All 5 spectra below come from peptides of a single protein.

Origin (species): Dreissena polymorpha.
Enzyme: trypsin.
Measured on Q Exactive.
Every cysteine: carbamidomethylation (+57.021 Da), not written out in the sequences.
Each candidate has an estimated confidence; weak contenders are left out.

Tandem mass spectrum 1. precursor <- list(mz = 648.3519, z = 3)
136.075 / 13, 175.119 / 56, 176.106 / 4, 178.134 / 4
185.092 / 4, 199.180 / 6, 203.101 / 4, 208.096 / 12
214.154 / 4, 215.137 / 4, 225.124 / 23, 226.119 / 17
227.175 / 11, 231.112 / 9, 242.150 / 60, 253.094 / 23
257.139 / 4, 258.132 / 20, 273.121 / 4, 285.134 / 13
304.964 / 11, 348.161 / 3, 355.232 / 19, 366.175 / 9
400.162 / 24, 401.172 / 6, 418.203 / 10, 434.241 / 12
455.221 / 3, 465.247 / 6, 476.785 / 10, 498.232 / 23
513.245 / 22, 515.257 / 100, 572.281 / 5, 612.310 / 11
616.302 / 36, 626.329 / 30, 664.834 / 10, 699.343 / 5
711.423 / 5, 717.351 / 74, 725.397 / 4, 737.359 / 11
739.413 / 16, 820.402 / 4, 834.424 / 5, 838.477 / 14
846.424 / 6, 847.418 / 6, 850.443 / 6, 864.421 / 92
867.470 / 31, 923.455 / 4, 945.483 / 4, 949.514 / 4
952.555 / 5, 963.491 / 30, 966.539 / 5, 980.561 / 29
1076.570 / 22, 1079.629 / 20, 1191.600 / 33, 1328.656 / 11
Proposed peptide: LQLLFHDLVFTTPQDR - 0.99
Fragment annotation:
175.119,y1
418.203,y3
515.257,y4
258.132,y4++
616.302,y5
717.351,y6
864.421,y7
963.491,y8
1076.570,y9
1191.600,y10
1328.656,y11
664.834,y11++
242.150,b2
355.232,b3
867.470,b7
434.241,b7++
980.561,b8
1079.629,b9
273.121,y2-NH3
401.172,y3-NH3
498.232,y4-NH3
699.343,y6-H2O
945.483,y8-H2O
225.124,b2-NH3
850.443,b7-NH3
214.154,a2
952.555,a8
185.092,int(TT-H2O)
199.180,int(LL-CO)
203.101,int(TT)
226.119,int(PQ)
227.175,int(LL)
253.094,int(HD)
257.139,int(FH-CO)
285.134,int(FH)
366.175,int(HDL)
400.162,int(FHD)
465.247,int(HDLV)
513.245,int(LFHD)

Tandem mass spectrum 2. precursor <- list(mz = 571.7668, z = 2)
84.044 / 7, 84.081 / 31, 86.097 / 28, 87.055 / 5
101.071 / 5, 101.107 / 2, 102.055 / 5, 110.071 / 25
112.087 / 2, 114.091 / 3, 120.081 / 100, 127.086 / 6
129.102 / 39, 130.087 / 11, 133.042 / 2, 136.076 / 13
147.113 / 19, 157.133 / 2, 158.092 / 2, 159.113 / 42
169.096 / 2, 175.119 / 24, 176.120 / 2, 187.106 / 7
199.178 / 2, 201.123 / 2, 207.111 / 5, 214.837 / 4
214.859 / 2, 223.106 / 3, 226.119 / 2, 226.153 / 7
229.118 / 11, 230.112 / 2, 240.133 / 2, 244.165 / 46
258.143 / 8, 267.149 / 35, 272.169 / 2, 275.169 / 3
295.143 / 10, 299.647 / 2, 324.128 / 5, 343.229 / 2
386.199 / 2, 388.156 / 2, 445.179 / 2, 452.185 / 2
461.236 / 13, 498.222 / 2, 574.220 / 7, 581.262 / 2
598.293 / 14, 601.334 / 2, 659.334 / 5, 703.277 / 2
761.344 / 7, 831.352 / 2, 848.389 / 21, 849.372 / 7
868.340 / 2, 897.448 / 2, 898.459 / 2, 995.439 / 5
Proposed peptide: FFSYHGEQK - 0.99
Fragment annotation:
147.113,y1
275.169,y2
461.236,y4
598.293,y5
299.647,y5++
761.344,y6
848.389,y7
995.439,y8
295.143,b2
129.102,y1-H2O
130.087,y1-NH3
258.143,y2-NH3
386.199,y3-H2O
581.262,y5-NH3
831.352,y7-NH3
267.149,a2
324.128,int(HGE)
445.179,int(SYHG)
452.185,int(HGEQ)
84.044,Imm-E-H2O
84.081,Imm-K-NH3
101.071,Imm-Q
101.107,Imm-K
102.055,Imm-E
110.071,Imm-H
120.081,Imm-F
136.076,Imm-Y

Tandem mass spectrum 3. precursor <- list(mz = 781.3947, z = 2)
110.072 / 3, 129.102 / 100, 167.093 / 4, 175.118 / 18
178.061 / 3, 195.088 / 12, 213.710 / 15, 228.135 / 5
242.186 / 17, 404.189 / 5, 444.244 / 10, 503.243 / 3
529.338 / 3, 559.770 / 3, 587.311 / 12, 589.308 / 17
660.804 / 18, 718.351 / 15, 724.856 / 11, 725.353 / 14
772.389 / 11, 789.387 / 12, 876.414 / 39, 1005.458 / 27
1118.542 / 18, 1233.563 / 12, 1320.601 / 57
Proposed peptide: LKSDLESAEGKNDR - 0.99
Fragment annotation:
175.118,y1
404.189,y3
589.308,y5
718.351,y6
789.387,y7
876.414,y8
1005.458,y9
1118.542,y10
559.770,y10++
1233.563,y11
1320.601,y12
660.804,y12++
724.856,y13++
242.186,b2
444.244,b4
772.389,parent-H2O++
725.353,y13++ isotope

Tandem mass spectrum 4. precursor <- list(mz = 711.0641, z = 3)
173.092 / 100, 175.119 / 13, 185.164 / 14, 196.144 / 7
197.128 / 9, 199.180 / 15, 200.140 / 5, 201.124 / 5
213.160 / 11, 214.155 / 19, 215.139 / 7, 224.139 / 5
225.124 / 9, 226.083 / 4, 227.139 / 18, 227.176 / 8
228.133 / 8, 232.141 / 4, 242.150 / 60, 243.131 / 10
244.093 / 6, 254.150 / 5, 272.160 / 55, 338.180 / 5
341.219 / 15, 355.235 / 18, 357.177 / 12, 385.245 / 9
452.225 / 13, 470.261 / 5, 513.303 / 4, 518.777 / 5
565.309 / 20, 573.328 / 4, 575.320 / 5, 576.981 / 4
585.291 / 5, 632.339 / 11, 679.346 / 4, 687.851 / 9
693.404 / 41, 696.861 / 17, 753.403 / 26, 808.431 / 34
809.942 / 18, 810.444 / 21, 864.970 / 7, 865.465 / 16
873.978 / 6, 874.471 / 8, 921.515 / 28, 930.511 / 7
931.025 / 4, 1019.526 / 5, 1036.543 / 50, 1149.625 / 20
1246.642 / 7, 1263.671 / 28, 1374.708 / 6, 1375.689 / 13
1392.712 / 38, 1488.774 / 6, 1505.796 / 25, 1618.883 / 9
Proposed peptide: TAVLQIIENLDIDKLNYR - 0.99
Fragment annotation:
175.119,y1
338.180,y2
452.225,y3
565.309,y4
693.404,y5
808.431,y6
921.515,y7
1036.543,y8
518.777,y8++
1149.625,y9
575.320,y9++
1263.671,y10
632.339,y10++
1392.712,y11
696.861,y11++
1505.796,y12
753.403,y12++
1618.883,y13
809.942,y13++
873.978,y14++
930.511,y15++
173.092,b2
272.160,b3
385.245,b4
513.303,b5
1246.642,y10-NH3
1374.708,y11-H2O
1375.689,y11-NH3
687.851,y11-H2O++
1488.774,y12-NH3
864.970,y14-H2O++
865.465,y14-NH3++
254.150,b3-H2O
185.164,int(VL-CO)
199.180,int(II-CO)
200.140,int(NL-CO)
213.160,int(VL)
214.155,int(LQ-CO)
226.083,int(EN-H2O)
227.176,int(II)
228.133,int(NL)
242.150,int(LQ)
244.093,int(EN)
341.219,int(VLQ)
355.235,int(LQI)
357.177,int(IEN)
470.261,int(IIEN)
810.444,y13++ isotope

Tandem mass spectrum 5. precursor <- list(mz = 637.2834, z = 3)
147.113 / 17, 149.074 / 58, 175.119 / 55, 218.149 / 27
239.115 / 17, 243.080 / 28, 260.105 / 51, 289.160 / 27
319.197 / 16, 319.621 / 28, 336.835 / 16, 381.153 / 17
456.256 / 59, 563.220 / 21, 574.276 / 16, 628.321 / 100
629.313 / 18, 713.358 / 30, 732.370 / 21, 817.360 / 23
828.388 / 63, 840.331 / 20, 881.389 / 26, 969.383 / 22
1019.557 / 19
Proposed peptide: MQQDHAEELDQEHTAK - 0.99
Fragment annotation:
147.113,y1
218.149,y2
319.197,y3
456.256,y4
713.358,y6
828.388,y7
260.105,b2
840.331,b7
969.383,b8
817.360,y14-NH3++
881.389,y15-NH3++
243.080,b2-NH3
239.115,int(HT)
381.153,int(QDH)

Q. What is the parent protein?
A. Myosin motor domain-containing protein (DPMN_000729, A0A9D4MHX9).